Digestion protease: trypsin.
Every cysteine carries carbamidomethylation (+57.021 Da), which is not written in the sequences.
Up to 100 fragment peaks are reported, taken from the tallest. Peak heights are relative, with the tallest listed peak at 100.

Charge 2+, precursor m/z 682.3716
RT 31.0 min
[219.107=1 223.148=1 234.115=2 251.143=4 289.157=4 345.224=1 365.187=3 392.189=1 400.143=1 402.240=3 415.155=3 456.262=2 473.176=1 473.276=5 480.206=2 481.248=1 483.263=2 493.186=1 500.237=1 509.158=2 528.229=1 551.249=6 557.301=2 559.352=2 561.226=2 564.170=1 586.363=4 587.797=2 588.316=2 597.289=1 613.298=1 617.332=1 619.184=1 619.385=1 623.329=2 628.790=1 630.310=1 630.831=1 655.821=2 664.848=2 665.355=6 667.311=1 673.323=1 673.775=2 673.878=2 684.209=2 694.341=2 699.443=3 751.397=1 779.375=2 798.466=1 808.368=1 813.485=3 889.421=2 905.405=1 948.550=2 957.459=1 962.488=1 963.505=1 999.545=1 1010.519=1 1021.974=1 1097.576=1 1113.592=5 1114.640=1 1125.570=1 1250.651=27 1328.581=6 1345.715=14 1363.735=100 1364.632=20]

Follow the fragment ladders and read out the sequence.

The neutral mass of the precursor (m/z 682.3716, 2+) is 1362.729 Da.

y ladder as read from the C-terminus, with water plus a proton (19.018) as the base:
y? 289.157: +270.139 = maybe N + R; order not shown
y? 402.240: +113.083 = L/I
y? 473.276: +71.036 = A
y? 586.363: +113.087 = L/I
y? 699.443: +113.080 = L/I
y? 813.485: +114.042 = N
y? 999.545: +186.060 = maybe W, or A + D, or E + G; order not shown
y? 1113.592: +114.047 = N
y? 1250.651: +137.059 = H
From the final y ion to the full peptide (MH+): 113.08 = L/I

Take a proton (1.007) as the start and read the b series from the N-terminus:
b2 251.143: +250.136 = maybe H + L/I; order not shown
b3 365.187: +114.044 = N
b4 480.206: +115.019 = D
b5 551.249: +71.043 = A
b? 962.488: +411.239 = residues left unassigned

Reading, N- to C-terminus: LHNDANLLAL<270.139> (unresolved stretches are given as masses). Any L could be I.

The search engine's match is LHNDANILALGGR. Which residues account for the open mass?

Gap 270.139 -> GGR (270.144)
Calculated mass 1362.737 Da; observed 1362.729 Da.

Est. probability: 0.99
Labelled peaks:
* 289.157 = y3
* 402.240 = y4
* 473.276 = y5
* 586.363 = y6
* 699.443 = y7
* 813.485 = y8
* 999.545 = y10
* 1113.592 = y11
* 557.301 = y11 2+
* 1250.651 = y12
* 251.143 = b2
* 365.187 = b3
* 480.206 = b4
* 551.249 = b5
* 962.488 = b9
* 1363.735 = prec
* 415.155 = int(NDAN)